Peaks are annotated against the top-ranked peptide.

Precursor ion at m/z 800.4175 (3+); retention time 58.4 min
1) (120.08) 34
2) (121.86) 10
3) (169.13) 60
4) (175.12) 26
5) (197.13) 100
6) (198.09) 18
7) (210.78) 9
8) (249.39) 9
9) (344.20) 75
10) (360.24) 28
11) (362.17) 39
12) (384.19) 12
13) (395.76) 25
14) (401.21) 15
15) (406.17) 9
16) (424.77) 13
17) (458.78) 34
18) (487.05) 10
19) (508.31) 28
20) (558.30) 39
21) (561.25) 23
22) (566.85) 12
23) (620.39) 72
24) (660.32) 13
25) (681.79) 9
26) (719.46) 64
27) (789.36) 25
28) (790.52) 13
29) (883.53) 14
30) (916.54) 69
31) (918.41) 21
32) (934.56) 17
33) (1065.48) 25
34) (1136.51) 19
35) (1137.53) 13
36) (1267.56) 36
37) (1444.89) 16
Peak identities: 120.08 imm F; 175.12 y1; 384.19 y3-NH3; 401.21 y3; 406.17 int(FEE); 561.25 y4; 620.39 b3; 660.32 y5; 719.46 b4; 789.36 y6; 790.52 b5; 916.54 b7-H2O; 918.41 y7; 934.56 b7; 1065.48 y8; 1136.51 y9; 1267.56 y10
Possible identities:
#1 [+304.2071]-TTLVAGSVVMAFEEVC[+57.0215]PER	0.99
PTMs: a TMTpro tag on the N-terminus and carbamidomethylation on C16
Error: +4.6 ppm
Matched intensity: 47%
Stretches of unproven order: T1-L3, G6-S7, P17-E18

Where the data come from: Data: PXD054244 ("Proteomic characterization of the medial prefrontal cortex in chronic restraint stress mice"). Sampled organism(s): Mus musculus. Recorded for this sample: material: medial prefrontal cortex. Digest: trypsin. Instrument used: Orbitrap Fusion Lumos.